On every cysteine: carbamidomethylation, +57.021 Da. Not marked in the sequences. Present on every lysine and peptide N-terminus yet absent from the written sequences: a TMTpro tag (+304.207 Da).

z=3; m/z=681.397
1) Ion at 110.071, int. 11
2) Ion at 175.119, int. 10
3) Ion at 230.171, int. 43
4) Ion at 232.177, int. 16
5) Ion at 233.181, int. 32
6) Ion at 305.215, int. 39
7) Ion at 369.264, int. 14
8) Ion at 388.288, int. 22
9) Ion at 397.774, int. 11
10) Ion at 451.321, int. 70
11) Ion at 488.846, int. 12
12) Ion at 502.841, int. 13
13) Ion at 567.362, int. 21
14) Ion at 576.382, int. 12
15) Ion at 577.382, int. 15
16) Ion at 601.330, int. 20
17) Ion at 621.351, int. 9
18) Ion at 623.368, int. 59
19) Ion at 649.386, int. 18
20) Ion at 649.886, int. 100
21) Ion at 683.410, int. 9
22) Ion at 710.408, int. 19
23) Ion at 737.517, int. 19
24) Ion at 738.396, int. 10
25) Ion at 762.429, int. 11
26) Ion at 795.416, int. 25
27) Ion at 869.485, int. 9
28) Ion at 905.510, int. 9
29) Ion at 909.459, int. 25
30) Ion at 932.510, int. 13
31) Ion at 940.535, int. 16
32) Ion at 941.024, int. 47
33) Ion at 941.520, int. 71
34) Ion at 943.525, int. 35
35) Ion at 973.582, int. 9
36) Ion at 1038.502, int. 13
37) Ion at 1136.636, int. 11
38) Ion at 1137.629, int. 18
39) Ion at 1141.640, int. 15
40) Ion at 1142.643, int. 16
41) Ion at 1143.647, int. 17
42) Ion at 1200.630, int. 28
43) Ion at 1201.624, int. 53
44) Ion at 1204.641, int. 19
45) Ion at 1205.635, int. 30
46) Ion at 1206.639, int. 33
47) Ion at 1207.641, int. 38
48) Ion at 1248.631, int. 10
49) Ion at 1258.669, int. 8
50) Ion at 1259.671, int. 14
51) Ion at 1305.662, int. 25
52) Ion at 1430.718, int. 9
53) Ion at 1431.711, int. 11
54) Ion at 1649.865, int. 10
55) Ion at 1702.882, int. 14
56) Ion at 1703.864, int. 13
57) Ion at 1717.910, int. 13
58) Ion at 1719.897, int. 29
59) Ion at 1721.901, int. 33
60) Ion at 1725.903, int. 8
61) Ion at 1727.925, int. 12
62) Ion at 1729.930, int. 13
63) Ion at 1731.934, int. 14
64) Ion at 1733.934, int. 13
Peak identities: y1 +K = 451.321, y3 +GD = 623.368, y4 +D = 738.396, y5 +G = 795.416, y6 +N = 909.459, y7 +E = 1038.502, y9 +PL = 1248.631, y10 +G = 1305.662, b1 +K = 737.517, b1++ = 369.264, b2++ +G = 397.774, b4++ +PL = 502.841, b5++ +E = 567.362, b8++ +NGD = 710.408, tag ion = 305.215
Proposed peptide: KGPLENGDGDK 0.99
Modifications: only the fixed ones; Formula: C70[13C]21H151N17[15N]6O28; Monoisotopic mass: 2041.1626 Da; Share of listed intensity explained: 26%; From protein: Polycomb group RING finger protein 2 (PCGF2, P35227); Position in protein: 148-158; Order taken from the database: P3-L4, G9-D10

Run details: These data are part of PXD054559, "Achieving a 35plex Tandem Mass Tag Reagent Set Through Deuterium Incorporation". The sample comes from Homo sapiens. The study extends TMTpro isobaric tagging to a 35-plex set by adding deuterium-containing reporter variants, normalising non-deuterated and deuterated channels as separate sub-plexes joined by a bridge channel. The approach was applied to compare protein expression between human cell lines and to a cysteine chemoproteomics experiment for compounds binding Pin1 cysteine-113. The sample: material: cells. Proteins were proteolysed with trypsin. Note that fragmentation was by HCD.